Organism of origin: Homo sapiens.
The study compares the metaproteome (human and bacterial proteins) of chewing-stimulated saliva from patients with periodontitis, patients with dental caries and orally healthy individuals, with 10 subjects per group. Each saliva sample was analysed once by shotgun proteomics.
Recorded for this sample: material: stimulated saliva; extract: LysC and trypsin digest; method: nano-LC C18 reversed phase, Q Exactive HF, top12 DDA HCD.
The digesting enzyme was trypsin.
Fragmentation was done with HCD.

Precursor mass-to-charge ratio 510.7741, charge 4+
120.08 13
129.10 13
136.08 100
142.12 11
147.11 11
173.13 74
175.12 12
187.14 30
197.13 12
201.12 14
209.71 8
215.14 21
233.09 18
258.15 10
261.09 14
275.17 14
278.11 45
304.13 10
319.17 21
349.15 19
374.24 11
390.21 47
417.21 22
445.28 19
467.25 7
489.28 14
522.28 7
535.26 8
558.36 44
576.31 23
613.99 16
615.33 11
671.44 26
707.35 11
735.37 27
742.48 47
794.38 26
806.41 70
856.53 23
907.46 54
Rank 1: SLYNLRGNKSISMSVAGSR
Match probability: 99%
Alternative assignments: n/a
Monoisotopic mass: 2039.0582 Da | Mass error: +4.4 ppm | Bond coverage: 8 of 18 | From protein: Keratin, type II cytoskeletal 4 (KRT4, P19013) | Residues: 51-69 | Species: Homo sapiens | Order taken from the database: S1-L2, Y3-I11, G17-S18
What each peak is:
y1+	175.12
y3+	319.17
y4+	390.21
y5+	489.28
y6+	576.31
y7+	707.35
y8+	794.38
y17+++	613.99
b2+	201.12
b11-NH3++	615.33
a2+	173.13
SVA internal	258.15
YN internal	278.11
immonium Y	136.08